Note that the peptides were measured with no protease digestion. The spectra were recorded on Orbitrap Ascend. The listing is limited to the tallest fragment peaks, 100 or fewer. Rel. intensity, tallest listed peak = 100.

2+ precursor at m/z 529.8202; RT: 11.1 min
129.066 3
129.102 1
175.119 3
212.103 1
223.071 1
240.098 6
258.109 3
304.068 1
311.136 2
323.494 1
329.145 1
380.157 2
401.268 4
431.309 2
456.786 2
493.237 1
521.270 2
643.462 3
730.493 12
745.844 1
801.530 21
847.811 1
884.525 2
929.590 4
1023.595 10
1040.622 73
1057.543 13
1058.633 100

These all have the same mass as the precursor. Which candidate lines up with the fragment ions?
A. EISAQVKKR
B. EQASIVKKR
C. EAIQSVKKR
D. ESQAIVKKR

B.

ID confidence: 99%
Labelled peaks: 175.119 y1+, 431.309 y3+, 643.462 y5+, 730.493 y6+, 801.530 y7+, 401.268 y7++, 929.590 y8+, 258.109 b2+, 329.145 b3+, 884.525 b8+, 456.786 y8-NH3++, 240.098 b2-H2O+, 311.136 b3-H2O+, 1058.633 p+